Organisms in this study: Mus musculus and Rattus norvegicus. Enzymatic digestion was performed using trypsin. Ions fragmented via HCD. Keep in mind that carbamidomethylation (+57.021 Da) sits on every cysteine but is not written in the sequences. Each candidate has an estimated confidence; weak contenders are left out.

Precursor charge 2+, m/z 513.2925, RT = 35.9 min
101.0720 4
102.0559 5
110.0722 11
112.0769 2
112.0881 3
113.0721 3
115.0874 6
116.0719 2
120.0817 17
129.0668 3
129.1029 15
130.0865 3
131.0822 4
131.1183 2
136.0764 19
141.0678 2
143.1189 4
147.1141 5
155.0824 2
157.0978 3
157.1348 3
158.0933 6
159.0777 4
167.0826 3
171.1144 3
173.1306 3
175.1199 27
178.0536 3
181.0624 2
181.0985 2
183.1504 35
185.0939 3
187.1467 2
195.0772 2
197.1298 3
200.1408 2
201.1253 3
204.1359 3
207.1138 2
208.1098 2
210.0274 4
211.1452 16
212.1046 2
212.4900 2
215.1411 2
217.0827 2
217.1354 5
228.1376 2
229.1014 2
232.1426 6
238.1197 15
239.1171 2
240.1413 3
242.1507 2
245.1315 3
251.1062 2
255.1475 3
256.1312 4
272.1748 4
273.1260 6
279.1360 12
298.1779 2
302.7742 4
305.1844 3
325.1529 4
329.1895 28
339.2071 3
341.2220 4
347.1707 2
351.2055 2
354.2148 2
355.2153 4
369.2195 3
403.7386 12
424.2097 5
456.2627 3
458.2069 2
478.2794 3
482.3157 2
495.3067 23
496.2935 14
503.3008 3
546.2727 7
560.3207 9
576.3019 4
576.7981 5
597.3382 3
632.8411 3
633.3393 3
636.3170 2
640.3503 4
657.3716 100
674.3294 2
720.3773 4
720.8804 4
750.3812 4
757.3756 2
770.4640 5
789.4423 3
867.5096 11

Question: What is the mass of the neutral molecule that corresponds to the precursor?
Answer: In daltons, 1024.570, from (m/z − 1.00728) × 2.

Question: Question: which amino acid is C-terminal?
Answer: R, arginine.

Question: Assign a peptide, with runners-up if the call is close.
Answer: ASPLPGSLQR - high

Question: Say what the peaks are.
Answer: 175.1199 (y1 +R); 503.3008 (y4 +SLQ); 560.3207 (y5 +G); 657.3716 (y6 +P); 329.1895 (y6++); 770.4640 (y7 +L); 867.5096 (y8 +P); 159.0777 (b2 +AS); 256.1312 (b3 +P); 369.2195 (b4 +L); 158.0933 (y1-NH3); 640.3503 (y6-NH3); 141.0678 (b2-H2O); 238.1197 (b3-H2O); 351.2055 (b4-H2O); 131.0822 (a2); 228.1376 (a3); 341.2220 (a4); 298.1779 (SPL internal); 101.0720 (immonium Q); 112.0881 (immonium R-NH3)

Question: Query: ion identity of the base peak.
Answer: m/z: 657.3716 | Ion: y6 | Description: the last 6 residues (PGSLQR), charge 1+